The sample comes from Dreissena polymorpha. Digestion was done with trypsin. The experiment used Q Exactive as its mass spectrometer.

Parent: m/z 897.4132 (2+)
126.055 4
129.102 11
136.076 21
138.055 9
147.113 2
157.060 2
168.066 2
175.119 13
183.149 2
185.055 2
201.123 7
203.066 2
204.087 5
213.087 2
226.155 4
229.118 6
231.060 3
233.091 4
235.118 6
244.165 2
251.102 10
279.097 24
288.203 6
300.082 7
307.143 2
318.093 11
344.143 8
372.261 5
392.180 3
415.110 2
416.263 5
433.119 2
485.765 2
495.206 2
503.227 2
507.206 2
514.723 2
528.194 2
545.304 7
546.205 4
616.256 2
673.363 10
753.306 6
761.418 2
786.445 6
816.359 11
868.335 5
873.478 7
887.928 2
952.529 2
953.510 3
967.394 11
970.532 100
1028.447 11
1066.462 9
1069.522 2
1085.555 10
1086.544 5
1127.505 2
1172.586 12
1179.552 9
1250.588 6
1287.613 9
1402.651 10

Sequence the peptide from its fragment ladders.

The precursor, m/z 897.4132 with charge state 2+, has neutral mass 1792.812 Da.

From a start of water plus a proton (19.018), the y ions read from the C-terminal end:
y1 175.119: +156.101 = R
y2 288.203: +113.084 = L/I
y3 416.263: +128.060 = Q
y4 545.304: +129.041 = E
y5 673.363: +128.059 = Q
y6 786.445: +113.082 = L/I
y7 873.478: +87.033 = S
y8 970.532: +97.054 = P
y9 1085.555: +115.023 = D
y10 1172.586: +87.031 = S
y11 1287.613: +115.027 = D
y12 1402.651: +115.038 = D
From the last y ion up to MH+: 391.17 = a gap (residues unknown)

The b ladder begins at 1.007 (a proton) and is read from the N-terminus:
b2 279.097: +278.090 = perhaps D + Y, or F + M, or M + M(+15.99) (order unknown)
b3 392.180: +113.083 = L/I
b4 507.206: +115.026 = D

That gives <gap 278.090>LDDSDPSLQEQLR; these steps do not settle the rest. L is written for L/I.

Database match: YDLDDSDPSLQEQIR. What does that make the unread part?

278.090: YD, 278.090 by calculation
The whole peptide comes to 1792.812 Da, against 1792.812 measured.

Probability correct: 0.99
Ions assigned:
175.119	y(1)+
288.203	y(2)+
416.263	y(3)+
545.304	y(4)+
673.363	y(5)+
786.445	y(6)+
873.478	y(7)+
970.532	y(8)+
485.765	y(8)++
1085.555	y(9)+
1172.586	y(10)+
1287.613	y(11)+
1402.651	y(12)+
279.097	b(2)+
392.180	b(3)+
507.206	b(4)+
952.529	y(8)-H2O+
953.510	y(8)-NH3+
251.102	a(2)+
185.055	int DS-H2O
201.123	int SL
203.066	int DS
213.087	int DP
229.118	int DL
231.060	int DD
300.082	int DDS-H2O
318.093	int DDS
344.143	int DLD
433.119	int DDSD
136.076	Imm-Y